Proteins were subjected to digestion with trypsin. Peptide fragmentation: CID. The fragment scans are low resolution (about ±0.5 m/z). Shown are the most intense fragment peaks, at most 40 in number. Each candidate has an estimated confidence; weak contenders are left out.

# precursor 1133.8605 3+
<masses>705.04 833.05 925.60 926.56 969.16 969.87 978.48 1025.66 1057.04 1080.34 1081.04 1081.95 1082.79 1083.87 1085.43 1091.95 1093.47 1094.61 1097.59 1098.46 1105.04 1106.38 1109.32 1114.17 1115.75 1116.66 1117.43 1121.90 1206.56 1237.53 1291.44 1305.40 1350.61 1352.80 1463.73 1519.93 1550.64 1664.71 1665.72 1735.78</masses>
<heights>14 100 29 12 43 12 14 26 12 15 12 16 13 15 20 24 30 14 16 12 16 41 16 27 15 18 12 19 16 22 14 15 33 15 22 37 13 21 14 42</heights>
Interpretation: VQLYDSSAEDEILSGQPDFVLDC[Carbamidomethyl]IDNIDTK (strong)
Mods: carbamidomethylation on C23 | Formula: C146H227N35O56S | Monoisotopic mass: 3398.5712 Da | Mass error: -3.4 ppm | Bonds covered: 9 of 29 | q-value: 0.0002 | Observed mass: 3398.560 Da
Matched peaks: 833.05 [y14^2], 925.60 [y16^2], 969.16 [y17^2], 978.48 [y8], 1025.66 [y18^2], 1081.95 [y19^2], 1093.47 [y9], 1094.61 [y9+i], 1097.59 [b20^2], 1206.56 [y10], 1237.53 [b11], 1291.44 [b23^2], 1350.61 [b12], 1463.73 [b13], 1550.64 [b14], 1664.71 [y14], 1665.72 [y14+i], 1735.78 [b16]